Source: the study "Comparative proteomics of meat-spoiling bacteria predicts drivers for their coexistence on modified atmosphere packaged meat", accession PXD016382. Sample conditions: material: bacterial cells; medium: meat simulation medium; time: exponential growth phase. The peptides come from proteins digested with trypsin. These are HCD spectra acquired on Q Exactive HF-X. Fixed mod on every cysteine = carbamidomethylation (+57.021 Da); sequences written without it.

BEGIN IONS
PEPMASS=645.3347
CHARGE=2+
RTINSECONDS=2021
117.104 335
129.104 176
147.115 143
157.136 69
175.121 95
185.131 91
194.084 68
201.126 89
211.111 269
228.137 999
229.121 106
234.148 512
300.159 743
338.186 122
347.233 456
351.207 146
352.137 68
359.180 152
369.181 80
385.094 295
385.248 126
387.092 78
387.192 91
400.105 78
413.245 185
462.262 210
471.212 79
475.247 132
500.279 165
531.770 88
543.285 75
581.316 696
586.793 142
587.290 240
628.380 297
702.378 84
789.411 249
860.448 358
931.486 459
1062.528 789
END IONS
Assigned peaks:
  175.121 y1 +R
  338.186 y2 +Y
  475.247 y3 +H
  702.378 y5 +NL
  789.411 y6 +S
  860.448 y7 +A
  931.486 y8 +A
  1062.528 y9 +M
  531.770 y9++
  228.137 b2 +VQ
  359.180 b3 +M
  586.793 y10-H2O++
  587.290 y10-NH3++
  211.111 b2-NH3
Plausible peptides:
  VQMAASNLHYR (prob. 0.99)
Theoretical neutral mass: 1288.6346 Da | Explained intensity: 43% | Cleavages seen: 8 of 10 | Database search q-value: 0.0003 | Precursor neutral mass: 1288.655 Da